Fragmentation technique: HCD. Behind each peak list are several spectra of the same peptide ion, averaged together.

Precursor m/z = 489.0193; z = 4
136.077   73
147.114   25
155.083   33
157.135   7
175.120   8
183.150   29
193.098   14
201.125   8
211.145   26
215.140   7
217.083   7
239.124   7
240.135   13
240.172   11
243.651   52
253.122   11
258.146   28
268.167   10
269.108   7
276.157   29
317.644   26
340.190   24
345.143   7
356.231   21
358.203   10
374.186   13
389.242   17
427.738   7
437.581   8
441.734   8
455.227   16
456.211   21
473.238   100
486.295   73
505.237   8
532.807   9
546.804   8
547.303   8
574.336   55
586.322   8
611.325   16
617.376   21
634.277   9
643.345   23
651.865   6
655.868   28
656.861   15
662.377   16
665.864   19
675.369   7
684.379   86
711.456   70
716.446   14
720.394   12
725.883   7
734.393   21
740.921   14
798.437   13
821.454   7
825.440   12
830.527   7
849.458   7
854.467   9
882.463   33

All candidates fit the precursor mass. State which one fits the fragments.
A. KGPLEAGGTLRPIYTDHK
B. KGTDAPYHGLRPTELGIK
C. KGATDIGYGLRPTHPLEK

Answer C: KGATDIGYGLRPTHPLEK. Series b and y, matched ions: 1 for A, 3 for B and 17 for C.

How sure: confident
Ion assignments:
y1	147.114
y2	276.157
y3	389.242
y4	486.295
y4^2	243.651
y7	821.454
y10^2	574.336
y11^2	655.868
y11^3	437.581
y12^2	684.379
y13^2	740.921
y14^2	798.437
b5	473.238
b6	586.322
b7	643.345
b13^2	665.864
b14^2	734.393
y2-H2O	258.146
y12-H2O^2	675.369
b3-NH3	240.135
b5-H2O	455.227
b5-NH3	456.211
b13-H2O^2	656.861
b14-NH3^2	725.883
int. PL-CO	183.150
int. PL	211.145
int. TD	217.083
int. PLE	340.190
int. GATD	345.143
immonium Y	136.077